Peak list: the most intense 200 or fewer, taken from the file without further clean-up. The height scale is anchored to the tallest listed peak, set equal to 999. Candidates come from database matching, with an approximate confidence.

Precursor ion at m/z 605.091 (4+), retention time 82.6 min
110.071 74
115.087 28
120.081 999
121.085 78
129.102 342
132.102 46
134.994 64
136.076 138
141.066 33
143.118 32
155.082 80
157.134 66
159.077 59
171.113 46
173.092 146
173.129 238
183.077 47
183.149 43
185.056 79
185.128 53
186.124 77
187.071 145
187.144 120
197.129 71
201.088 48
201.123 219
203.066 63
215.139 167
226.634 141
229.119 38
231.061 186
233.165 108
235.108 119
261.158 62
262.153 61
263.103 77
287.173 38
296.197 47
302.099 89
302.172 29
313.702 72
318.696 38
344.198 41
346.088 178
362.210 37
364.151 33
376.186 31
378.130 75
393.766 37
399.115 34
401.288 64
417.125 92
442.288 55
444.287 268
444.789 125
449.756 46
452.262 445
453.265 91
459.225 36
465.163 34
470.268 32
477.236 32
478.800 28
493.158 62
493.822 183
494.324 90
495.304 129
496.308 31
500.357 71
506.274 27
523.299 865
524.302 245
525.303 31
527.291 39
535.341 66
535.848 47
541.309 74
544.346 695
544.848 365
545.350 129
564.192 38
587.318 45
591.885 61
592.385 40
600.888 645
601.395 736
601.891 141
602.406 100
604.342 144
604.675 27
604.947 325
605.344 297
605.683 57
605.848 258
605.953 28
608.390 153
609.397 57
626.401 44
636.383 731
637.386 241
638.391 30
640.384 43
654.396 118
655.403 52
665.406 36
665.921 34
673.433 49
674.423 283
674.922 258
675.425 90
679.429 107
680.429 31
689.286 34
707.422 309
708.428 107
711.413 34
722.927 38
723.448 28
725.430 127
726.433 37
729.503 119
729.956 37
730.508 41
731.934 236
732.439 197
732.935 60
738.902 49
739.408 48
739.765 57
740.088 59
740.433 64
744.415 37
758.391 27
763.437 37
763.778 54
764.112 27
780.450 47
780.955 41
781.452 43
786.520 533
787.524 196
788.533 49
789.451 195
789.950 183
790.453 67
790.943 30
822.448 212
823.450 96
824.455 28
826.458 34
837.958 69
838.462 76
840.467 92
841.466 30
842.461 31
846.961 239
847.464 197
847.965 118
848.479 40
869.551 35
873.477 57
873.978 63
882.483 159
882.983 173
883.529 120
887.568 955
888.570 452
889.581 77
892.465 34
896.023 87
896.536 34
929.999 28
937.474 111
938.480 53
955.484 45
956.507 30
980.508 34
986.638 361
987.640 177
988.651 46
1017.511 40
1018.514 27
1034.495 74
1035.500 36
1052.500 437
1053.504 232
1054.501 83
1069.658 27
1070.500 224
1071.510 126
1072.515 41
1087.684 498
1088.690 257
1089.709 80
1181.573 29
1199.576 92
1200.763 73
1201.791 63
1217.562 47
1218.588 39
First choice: EALRALADDDFLTVTGKTVRLL
Match confidence: 99%
Modifications: none | Chemical formula: C107H181N29O34 | Protein: DNA replication licensing factor MCM4 (MCM4, P33991) | Residues: 842-863 | Organism: Homo sapiens | Observed mass: 2416.335 Da | Order not fixed by the main ion series: L3-R4, K17-T18, R20-L21
Interpreted peaks: 132.10 -> y1 +L, 401.29 -> y3 +RL, 500.36 -> y4 +V, 729.50 -> y6 +KT, 786.52 -> y7 +G, 393.77 -> y7++, 887.57 -> y8 +T, 444.29 -> y8++, 986.64 -> y9 +V, 493.82 -> y9++, 1087.68 -> y10 +T, 544.35 -> y10++, 1200.76 -> y11 +L, 600.89 -> y11++, 674.42 -> y12++ +F, 731.93 -> y13++ +D, 789.45 -> y14++ +D, 846.96 -> y15++ +D, 882.48 -> y16++ +A, 739.77 -> y20+++, 763.44 -> y21+++ +A, 201.09 -> b2 +EA, 470.27 -> b4 +LR, 541.31 -> b5 +A, 654.40 -> b6 +L, 725.43 -> b7 +A, 840.47 -> b8 +D, 955.48 -> b9 +D, 1070.50 -> b10 +D, 869.55 -> y8-H2O, 535.34 -> y10-H2O++, 591.89 -> y11-H2O++, 722.93 -> y13-H2O++, 780.45 -> y14-H2O++, 837.96 -> y15-H2O++, 873.48 -> y16-H2O++, 183.08 -> b2-H2O, 452.26 -> b4-H2O, 226.63 -> b4-H2O++, 523.30 -> b5-H2O, 262.15 -> b5-H2O++, 636.38 -> b6-H2O, 318.70 -> b6-H2O++, 707.42 -> b7-H2O, 822.45 -> b8-H2O, 937.47 -> b9-H2O, 1052.50 -> b10-H2O, 1199.58 -> b11-H2O, 173.09 -> a2, 626.40 -> a6, 141.07 -> int. TG-H2O, 157.13 -> int. AL-CO, 159.08 -> int. TG, 173.13 -> int. TV-CO, 185.13 -> int. AL, 186.12 -> int. GK, 187.07 -> int. AD, 187.14 -> int. LT-CO, 197.13 -> int. LT-H2O, 201.12 -> int. TV, 203.07 -> int. DD-CO, 215.14 -> int. LT, 231.06 -> int. DD, 233.17 -> int. FL-CO, 235.11 -> int. DF-CO, 261.16 -> int. FL, 263.10 -> int. DF, 287.17 -> int. TGK, 302.10 -> int. ADD, 302.17 -> int. TVT, 344.20 -> int. FLT-H2O, 346.09 -> int. DDD, 362.21 -> int. FLT, 376.19 -> int. DFL, 378.13 -> int. DDF, 417.13 -> int. ADDD, 477.24 -> int. DFLT, 493.16 -> int. DDDF, 120.08 -> Imm-F, 121.09 -> Imm-F isotope, 444.79 -> y8++ isotope, 453.27 -> b4-H2O isotope, 494.32 -> y9++ isotope, 524.30 -> b5-H2O isotope, 525.30 -> b5-H2O 2nd isotope, 535.85 -> y10-H2O++ isotope, 544.85 -> y10++ isotope, 545.35 -> y10++ 2nd isotope, 592.39 -> y11-H2O++ isotope, 637.39 -> b6-H2O isotope, 638.39 -> b6-H2O 2nd isotope, 655.40 -> b6 isotope, 674.92 -> y12++ isotope, 675.43 -> y12++ 2nd isotope, 708.43 -> b7-H2O isotope, 726.43 -> b7 isotope, 730.51 -> y6 isotope, 732.44 -> y13++ isotope, 732.94 -> y13++ 2nd isotope, 763.78 -> y21+++ isotope, 764.11 -> y21+++ 2nd isotope, 780.96 -> y14-H2O++ isotope, 781.45 -> y14-H2O++ 2nd isotope, 787.52 -> y7 isotope, 788.53 -> y7 2nd isotope, 789.95 -> y14++ isotope, 790.45 -> y14++ 2nd isotope, 823.45 -> b8-H2O isotope, 824.46 -> b8-H2O 2nd isotope, 838.46 -> y15-H2O++ isotope, 841.47 -> b8 isotope, 847.46 -> y15++ isotope, 847.97 -> y15++ 2nd isotope, 873.98 -> y16-H2O++ isotope, 882.98 -> y16++ isotope, 888.57 -> y8 isotope, 889.58 -> y8 2nd isotope, 938.48 -> b9-H2O isotope, 987.64 -> y9 isotope, 988.65 -> y9 2nd isotope, 1053.50 -> b10-H2O isotope, 1054.50 -> b10-H2O 2nd isotope, 1071.51 -> b10 isotope, 1072.52 -> b10 2nd isotope, 1088.69 -> y10 isotope

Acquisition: The study's record names Escherichia coli and Homo sapiens. Sample conditions: strain: A549; material: cells. Enzyme: none (no digestion step). Instrument and fragmentation method: Orbitrap Exploris 480, HCD.